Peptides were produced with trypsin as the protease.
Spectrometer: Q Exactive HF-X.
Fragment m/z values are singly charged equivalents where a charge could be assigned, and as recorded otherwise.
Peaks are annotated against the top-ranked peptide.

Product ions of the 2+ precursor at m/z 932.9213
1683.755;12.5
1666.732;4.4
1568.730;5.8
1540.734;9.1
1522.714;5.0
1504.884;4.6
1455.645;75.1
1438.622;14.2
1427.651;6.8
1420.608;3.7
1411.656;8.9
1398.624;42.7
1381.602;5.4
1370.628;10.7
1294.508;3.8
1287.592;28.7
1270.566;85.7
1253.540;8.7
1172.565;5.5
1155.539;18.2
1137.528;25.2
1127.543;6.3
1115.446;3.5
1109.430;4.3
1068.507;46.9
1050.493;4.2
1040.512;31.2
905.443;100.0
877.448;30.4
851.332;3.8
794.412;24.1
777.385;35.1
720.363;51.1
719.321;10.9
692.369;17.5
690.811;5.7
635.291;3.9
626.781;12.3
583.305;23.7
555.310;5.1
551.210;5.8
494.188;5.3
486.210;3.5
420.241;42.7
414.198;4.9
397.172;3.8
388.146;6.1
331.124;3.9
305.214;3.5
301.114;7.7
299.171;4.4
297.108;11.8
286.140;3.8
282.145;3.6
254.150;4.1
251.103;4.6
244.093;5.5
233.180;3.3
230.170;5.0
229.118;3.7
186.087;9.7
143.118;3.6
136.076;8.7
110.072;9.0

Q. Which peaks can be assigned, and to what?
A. 297.108 [y2 +DY], 420.241 [b1 +(+304.21)-D], 583.305 [b2 +Y], 720.363 [b3 +H], 777.385 [b4 +G], 905.443 [b5 +Q], 1068.507 [b6 +Y], 1155.539 [b7 +S], 1270.566 [b8 +D], 1398.624 [b9 +Q], 1455.645 [b10 +G], 1568.730 [b11 +I], 1683.755 [b12 +D], 1050.493 [b6-H2O], 1137.528 [b7-H2O], 1253.540 [b8-NH3], 626.781 [b8-H2O++], 1381.602 [b9-NH3], 690.811 [b9-H2O++], 1438.622 [b10-NH3], 719.321 [b10-H2O++], 1666.732 [b12-NH3], 555.310 [a2], 692.369 [a3], 877.448 [a5], 1040.512 [a6], 1127.543 [a7], 1370.628 [a9], 1427.651 [a10], 1540.734 [a11], 186.087 [GQ internal], 229.118 [ID internal], 244.093 [DQ internal], 251.103 [YS internal], 286.140 [GID internal], 299.171 [QGI internal], 301.114 [DQG internal], 331.124 [SDQ internal], 388.146 [SDQG internal], 414.198 [DQGI internal], 486.210 [YHGQ internal], 494.188 [QYSD internal], 110.072 [imm H], 136.076 [imm Y], 305.214 [whole tag]

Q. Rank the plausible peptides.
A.
1) (+304.21)-DYHGQYSDQGIDY (secure, 99%)

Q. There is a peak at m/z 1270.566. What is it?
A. The peak at m/z 1270.566 is the ion b8, which here means the first 8 residues (DYHGQYSD), charge 1+.

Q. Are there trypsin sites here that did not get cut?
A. No missed cleavages.